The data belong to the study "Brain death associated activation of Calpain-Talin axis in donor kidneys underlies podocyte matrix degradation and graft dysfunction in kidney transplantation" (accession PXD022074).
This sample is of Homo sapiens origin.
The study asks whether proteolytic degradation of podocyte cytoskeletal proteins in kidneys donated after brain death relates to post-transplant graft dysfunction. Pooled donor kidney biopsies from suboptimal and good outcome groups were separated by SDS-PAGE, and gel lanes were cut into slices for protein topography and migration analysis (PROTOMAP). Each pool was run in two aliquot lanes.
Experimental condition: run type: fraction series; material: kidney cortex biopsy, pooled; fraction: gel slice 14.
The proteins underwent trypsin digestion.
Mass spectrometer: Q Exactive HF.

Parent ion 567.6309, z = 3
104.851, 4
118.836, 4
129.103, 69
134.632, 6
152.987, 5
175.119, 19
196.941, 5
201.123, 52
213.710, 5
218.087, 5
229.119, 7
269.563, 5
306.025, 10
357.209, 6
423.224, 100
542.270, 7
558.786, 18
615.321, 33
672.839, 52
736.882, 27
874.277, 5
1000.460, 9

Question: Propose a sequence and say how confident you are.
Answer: DLKDIVGDFRGFYR
Match probability: 0.99

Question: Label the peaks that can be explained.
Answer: 175.119 (y1); 201.123 (a2); 229.119 (b2); 357.209 (b3); 423.224 (y6^2); 542.270 (y4); 558.786 (y9^2); 615.321 (y10^2); 672.839 (y11^2); 736.882 (y12^2); 1000.460 (y8-17)

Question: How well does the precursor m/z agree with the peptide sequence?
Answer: A theoretical m/z of 567.6300 puts the error at +1.6 ppm.

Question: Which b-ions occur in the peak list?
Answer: b2 and b3.